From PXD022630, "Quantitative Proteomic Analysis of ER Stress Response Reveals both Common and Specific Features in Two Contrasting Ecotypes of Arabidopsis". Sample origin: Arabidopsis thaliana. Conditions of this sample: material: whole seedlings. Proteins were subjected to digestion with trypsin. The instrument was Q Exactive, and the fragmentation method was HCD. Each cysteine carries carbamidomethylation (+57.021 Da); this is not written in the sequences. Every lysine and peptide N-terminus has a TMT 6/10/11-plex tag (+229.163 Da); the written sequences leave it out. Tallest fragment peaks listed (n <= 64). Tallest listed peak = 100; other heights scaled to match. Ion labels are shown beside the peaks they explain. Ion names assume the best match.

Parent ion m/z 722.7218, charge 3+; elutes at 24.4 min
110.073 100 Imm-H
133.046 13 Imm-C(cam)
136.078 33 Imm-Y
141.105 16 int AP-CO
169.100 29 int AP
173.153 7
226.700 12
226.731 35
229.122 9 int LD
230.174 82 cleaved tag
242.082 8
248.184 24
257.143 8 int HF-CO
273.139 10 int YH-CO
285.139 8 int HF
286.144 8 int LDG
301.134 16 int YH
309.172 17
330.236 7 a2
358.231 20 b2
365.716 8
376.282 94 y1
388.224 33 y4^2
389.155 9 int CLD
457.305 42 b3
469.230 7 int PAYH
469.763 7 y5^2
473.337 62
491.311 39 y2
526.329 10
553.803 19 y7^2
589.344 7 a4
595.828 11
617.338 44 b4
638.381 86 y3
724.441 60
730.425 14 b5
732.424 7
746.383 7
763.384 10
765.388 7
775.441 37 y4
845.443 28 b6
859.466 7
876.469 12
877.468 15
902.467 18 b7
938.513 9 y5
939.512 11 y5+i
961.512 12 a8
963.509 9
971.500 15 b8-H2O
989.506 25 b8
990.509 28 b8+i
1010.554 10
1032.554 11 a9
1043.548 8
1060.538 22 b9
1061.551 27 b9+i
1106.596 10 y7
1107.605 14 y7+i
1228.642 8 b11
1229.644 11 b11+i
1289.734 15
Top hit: GAVCLDGSAPAYHFDK, 99%
Modifications: only the fixed ones; Intensity explained: 74%; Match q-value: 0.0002; Measured neutral mass: 2165.144 Da; Order taken from the database: G1-A2, P10-A11